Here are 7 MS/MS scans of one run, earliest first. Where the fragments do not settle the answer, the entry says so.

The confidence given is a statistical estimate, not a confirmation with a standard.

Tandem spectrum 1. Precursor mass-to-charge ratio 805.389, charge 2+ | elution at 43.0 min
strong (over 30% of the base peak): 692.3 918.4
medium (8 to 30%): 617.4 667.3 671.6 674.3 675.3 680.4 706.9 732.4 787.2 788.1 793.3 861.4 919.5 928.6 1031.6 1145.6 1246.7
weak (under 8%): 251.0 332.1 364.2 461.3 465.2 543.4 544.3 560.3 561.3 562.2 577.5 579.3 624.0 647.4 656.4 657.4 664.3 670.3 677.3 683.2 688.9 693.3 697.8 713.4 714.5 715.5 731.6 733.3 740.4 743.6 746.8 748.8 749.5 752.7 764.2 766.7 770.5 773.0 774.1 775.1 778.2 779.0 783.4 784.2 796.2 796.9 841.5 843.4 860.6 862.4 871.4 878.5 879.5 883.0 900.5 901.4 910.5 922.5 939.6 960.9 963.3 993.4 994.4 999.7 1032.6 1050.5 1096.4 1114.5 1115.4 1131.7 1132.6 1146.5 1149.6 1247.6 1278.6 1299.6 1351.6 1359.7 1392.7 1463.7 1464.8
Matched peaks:
* 251.0 = b2+
* 332.1 = y3+
* 364.2 = b3+
* 461.3 = y4+
* 465.2 = b4+
* 543.4 = y5-NH3+
* 560.3 = y5+
* 561.3 = b5-H2O+
* 562.2 = b5-NH3+
* 579.3 = b5+
* 617.4 = y6+
* 664.3 = a6+
* 671.6 = y13-H2O++
* 674.3 = b6-H2O+
* 675.3 = b6-NH3+
* 680.4 = y13++
* 692.3 = b6+
* 693.3 = b6+ isotope
* 732.4 = y7+
* 733.3 = y7+ isotope
* 749.5 = b7+
* 843.4 = y8-H2O+
* 861.4 = y8+
* 862.4 = y8+ isotope
* 878.5 = b8+
* 879.5 = b8+ isotope
* 900.5 = y9-H2O+
* 901.4 = y9-NH3+
* 918.4 = y9+
* 919.5 = y9+ isotope
* 993.4 = b9+
* 994.4 = b9+ isotope
* 1031.6 = y10+
* 1050.5 = b10+
* 1132.6 = b11-NH3+
* 1145.6 = y11+
* 1146.5 = y11+ isotope
* 1149.6 = b11+
* 1246.7 = y12+
* 1247.6 = y12+ isotope
* 1278.6 = b12+
* 1359.7 = y13+
* 1392.7 = b13+
* 1463.7 = b14+
ID: SYLTNIGEN(deam)GVENAK [very high]

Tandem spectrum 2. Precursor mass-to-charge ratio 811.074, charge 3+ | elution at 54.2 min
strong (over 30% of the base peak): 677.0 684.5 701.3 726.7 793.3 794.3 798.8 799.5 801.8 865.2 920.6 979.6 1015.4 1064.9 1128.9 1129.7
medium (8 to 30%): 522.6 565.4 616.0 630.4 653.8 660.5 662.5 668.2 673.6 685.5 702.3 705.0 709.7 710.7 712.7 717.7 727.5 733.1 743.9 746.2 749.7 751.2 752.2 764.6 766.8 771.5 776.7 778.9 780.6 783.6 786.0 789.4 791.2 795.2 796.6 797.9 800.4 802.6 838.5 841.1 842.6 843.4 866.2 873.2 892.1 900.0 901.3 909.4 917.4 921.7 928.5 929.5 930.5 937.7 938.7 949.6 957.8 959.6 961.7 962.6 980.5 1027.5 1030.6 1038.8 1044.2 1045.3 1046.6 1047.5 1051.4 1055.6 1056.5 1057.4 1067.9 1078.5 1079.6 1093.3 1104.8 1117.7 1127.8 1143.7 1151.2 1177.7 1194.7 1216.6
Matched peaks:
* 630.4 = y5+
* 653.8 = y11++
* 677.0 = b12++
* 701.3 = y6+
* 702.3 = y6+ isotope
* 726.7 = b13++
* 865.2 = b15++
* 928.5 = b8+
* 979.6 = y8+
* 980.5 = y8+ isotope
* 1015.4 = b18++
* 1064.9 = b19++
* 1078.5 = y9+
* 1079.6 = y9+ isotope
* 1128.9 = b20++
ID: YRTYSGLSPVIDVYDANNVQR as its M+1 isotope [very high]

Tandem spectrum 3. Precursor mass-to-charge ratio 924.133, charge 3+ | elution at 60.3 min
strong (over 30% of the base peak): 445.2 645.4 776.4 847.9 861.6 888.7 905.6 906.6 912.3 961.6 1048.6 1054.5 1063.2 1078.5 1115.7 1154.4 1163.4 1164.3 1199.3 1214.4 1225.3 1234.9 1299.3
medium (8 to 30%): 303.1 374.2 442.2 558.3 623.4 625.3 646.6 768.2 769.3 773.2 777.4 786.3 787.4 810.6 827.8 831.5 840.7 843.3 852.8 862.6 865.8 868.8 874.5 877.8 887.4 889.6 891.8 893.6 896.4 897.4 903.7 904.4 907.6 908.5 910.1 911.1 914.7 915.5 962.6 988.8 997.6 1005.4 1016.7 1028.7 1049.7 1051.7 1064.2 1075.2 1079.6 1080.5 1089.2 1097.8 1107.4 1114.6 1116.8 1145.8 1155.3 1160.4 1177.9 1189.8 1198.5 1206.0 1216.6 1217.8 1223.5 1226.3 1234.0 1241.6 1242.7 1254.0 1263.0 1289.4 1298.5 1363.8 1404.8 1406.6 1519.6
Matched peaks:
* 303.1 = y3+
* 374.2 = y4+
* 445.2 = y5+
* 558.3 = y6+
* 645.4 = y7+
* 646.6 = y7+ isotope
* 776.4 = y8+
* 827.8 = y16++
* 861.6 = b15++
* 877.8 = y17++
* 887.4 = y9-NH3+
* 888.7 = b8+
* 889.6 = b8+ isotope
* 904.4 = y9+
* 961.6 = y10+
* 962.6 = y10+ isotope
* 997.6 = b18++
* 1016.7 = b9+
* 1048.6 = y11+
* 1049.7 = y11+ isotope
* 1063.2 = b19++
* 1097.8 = b10-H2O+ or b20-H2O++
* 1115.7 = b10+
* 1116.8 = b10+ isotope
* 1163.4 = b21++
* 1214.4 = y23++
* 1216.6 = b11+
* 1217.8 = b11+ isotope
* 1225.3 = b23-H2O++
* 1263.0 = b24++
* 1298.5 = b25++
* 1363.8 = b12+
* 1406.6 = y14+
ID: KLTPLTAYQVTFNDESGQMSIAAGAR as its M+1 isotope [very high]

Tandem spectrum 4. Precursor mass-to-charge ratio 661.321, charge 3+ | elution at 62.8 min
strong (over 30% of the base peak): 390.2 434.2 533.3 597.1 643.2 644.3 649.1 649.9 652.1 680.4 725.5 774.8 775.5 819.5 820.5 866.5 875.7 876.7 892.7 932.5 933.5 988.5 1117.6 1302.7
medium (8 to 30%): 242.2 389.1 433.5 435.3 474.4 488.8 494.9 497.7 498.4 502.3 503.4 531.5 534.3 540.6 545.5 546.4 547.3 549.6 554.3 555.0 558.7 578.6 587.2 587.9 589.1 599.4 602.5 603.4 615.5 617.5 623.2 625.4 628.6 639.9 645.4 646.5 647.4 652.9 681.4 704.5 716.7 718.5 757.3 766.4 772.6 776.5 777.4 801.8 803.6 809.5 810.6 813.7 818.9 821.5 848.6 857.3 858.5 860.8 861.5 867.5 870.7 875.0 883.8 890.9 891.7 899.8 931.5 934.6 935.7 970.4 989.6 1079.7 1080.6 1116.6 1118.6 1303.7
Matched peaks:
* 434.2 = y4+
* 435.3 = y4+ isotope
* 494.9 = b9++
* 497.7 = y9++
* 533.3 = y5+
* 534.3 = y5+ isotope
* 554.3 = y10++
* 558.7 = b10++
* 647.4 = b6+
* 652.1 = b12++
* 680.4 = y6+
* 681.4 = y6+ isotope
* 725.5 = b13++
* 774.8 = b14++
* 809.5 = y7+
* 810.6 = y7+ isotope
* 866.5 = y8+
* 867.5 = y8+ isotope
* 892.7 = y16++
* 988.5 = b9+
* 989.6 = b9+ isotope
* 1116.6 = b10+
* 1302.7 = b12+
* 1303.7 = b12+ isotope
ID: VVTMSEDILQGEFVN(deam)GSR [high]

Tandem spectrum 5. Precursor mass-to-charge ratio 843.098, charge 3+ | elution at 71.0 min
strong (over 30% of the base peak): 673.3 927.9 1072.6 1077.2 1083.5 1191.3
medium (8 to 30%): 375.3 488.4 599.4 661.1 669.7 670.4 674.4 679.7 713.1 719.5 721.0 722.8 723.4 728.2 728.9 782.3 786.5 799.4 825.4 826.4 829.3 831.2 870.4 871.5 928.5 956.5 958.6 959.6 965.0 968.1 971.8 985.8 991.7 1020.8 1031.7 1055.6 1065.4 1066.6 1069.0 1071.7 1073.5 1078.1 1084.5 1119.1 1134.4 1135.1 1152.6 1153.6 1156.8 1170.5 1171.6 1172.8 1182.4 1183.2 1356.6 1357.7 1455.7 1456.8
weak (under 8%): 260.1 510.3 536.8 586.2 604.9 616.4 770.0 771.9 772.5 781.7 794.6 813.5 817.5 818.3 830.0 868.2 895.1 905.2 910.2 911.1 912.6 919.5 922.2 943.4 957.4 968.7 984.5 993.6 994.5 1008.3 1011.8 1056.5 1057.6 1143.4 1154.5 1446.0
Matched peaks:
* 260.1 = y2+
* 375.3 = y3+
* 488.4 = y4+
* 510.3 = b5-H2O+
* 536.8 = y10++
* 599.4 = y5-NH3+ or b6+
* 616.4 = y5+
* 673.3 = y6+
* 674.4 = y6+ isotope
* 679.7 = y12++
* 719.5 = b14-H2O++
* 722.8 = y13++
* 772.5 = y14++
* 782.3 = b8-NH3+
* 786.5 = y7+
* 799.4 = b8+
* 829.3 = y15++
* 870.4 = b9+
* 871.5 = b17++
* 912.6 = y17-H2O++
* 927.9 = b18++
* 958.6 = y9+
* 959.6 = y9+ isotope
* 965.0 = y18++
* 984.5 = b10+
* 1020.8 = b20++
* 1055.6 = y10-NH3+ or a11+
* 1065.4 = b11-H2O+
* 1072.6 = y10+
* 1073.5 = y10+ isotope
* 1077.2 = b21++
* 1083.5 = b11+
* 1084.5 = b11+ isotope
* 1152.6 = b12-H2O+
* 1170.5 = b12+
* 1171.6 = y11+
* 1172.8 = y11+ isotope
* 1191.3 = b23++
* 1356.6 = b13+
* 1455.7 = b14+
ID: EIGNNASLANVSWVNN(deam)GLGQIDIK [high] / EIGNNASLANVSWVN(deam)NGLGQIDIK [very low]

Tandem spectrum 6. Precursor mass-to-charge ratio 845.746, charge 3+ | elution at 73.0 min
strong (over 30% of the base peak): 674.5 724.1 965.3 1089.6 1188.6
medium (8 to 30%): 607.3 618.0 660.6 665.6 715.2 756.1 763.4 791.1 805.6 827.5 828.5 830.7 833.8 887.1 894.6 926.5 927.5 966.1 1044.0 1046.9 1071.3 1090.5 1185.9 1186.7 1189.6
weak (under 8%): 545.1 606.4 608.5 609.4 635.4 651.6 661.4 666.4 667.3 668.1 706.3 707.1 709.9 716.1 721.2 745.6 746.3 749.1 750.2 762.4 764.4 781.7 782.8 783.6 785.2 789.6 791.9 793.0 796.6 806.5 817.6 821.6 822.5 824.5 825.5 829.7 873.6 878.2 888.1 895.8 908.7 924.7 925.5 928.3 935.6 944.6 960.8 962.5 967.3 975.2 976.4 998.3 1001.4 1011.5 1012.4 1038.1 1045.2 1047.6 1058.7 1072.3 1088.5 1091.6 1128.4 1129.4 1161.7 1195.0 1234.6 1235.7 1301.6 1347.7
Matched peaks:
* 607.3 = y5+
* 618.0 = b11++
* 665.6 = b12-H2O++
* 674.5 = b12++
* 724.1 = b13++
* 763.4 = y6+
* 764.4 = y6+ isotope
* 791.1 = b20+++
* 805.6 = b14++
* 887.1 = b15++
* 926.5 = y7+
* 927.5 = y7+ isotope
* 962.5 = b8+
* 965.3 = b16++
* 1071.3 = b18++
* 1089.6 = y8+
* 1090.5 = y8+ isotope
* 1185.9 = b20++
* 1188.6 = y9+
* 1189.6 = y9+ isotope
* 1234.6 = b11+
* 1235.7 = b11+ isotope
* 1301.6 = y10+
* 1347.7 = b12+
ID: VPFKFDDLGSQIVYYRPDN(deam)NF [low] / VPFKFDDLGSQIVYYRPDNN(deam)F [very low]

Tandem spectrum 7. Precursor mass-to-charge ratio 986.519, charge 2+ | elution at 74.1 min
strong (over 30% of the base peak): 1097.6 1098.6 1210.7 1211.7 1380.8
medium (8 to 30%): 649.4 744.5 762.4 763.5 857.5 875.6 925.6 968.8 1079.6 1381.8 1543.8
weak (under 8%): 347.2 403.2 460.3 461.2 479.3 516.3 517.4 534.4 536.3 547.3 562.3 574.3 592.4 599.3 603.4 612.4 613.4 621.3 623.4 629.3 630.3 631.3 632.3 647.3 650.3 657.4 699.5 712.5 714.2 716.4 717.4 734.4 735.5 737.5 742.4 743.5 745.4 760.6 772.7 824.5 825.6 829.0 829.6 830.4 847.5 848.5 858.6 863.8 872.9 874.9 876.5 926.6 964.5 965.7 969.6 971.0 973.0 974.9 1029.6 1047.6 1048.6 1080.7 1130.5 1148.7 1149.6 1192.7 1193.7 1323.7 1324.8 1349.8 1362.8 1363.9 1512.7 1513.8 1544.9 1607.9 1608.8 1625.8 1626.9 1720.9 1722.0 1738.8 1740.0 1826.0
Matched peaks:
* 347.2 = y3+
* 460.3 = y4+
* 574.3 = b5-H2O+
* 592.4 = b5+
* 623.4 = y5+
* 631.3 = b6-H2O+
* 632.3 = b6-H2O+ isotope
* 649.4 = b6+
* 650.3 = b6+ isotope
* 734.4 = a7+
* 737.5 = y6+
* 744.5 = b7-H2O+
* 762.4 = b7+
* 763.5 = b7+ isotope
* 772.7 = y14++
* 824.5 = y7+
* 825.6 = y7+ isotope
* 847.5 = a8+
* 857.5 = b8-H2O+
* 858.6 = b8-H2O+ isotope
* 875.6 = b8+
* 876.5 = b8+ isotope
* 925.6 = y8+
* 926.6 = y8+ isotope
* 964.5 = y9-H2O+
* 1047.6 = b10+
* 1048.6 = b10+ isotope
* 1079.6 = y10-H2O+
* 1080.7 = y10-H2O+ isotope
* 1097.6 = y10+
* 1098.6 = y10+ isotope
* 1192.7 = y11-H2O+
* 1210.7 = y11+
* 1211.7 = y11+ isotope
* 1323.7 = y12+
* 1324.8 = y12+ isotope
* 1362.8 = y13-H2O+
* 1363.9 = y13-H2O+ isotope
* 1380.8 = y13+
* 1381.8 = y13+ isotope
* 1512.7 = b14+
* 1513.8 = b14+ isotope
* 1543.8 = y14+
* 1544.9 = y14+ isotope
* 1608.8 = b15-NH3+
* 1625.8 = b15+
* 1626.9 = b15+ isotope
* 1720.9 = b16-H2O+
* 1722.0 = b16-NH3+
* 1738.8 = b16+
* 1740.0 = b16+ isotope
* 1826.0 = b17+
ID: IDSLYGIIN(deam)GTSNYLLSK [very high]

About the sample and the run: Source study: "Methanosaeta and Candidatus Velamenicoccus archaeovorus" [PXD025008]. Sample conditions: run type: fraction series; organism: Methanosaeta and Candidatus Velamenicoccus archaeovorus (enrichment culture); material: cells; medium: methanogenic medium with limonene as carbon source; extract: 10 000 S pellet (10kS cells); fraction: gel slice 01. enzyme=trypsin. Mass spectrometer LTQ Orbitrap Velos, fragmentation CID. Fragments were measured at unit resolution, so match them within 0.5 m/z.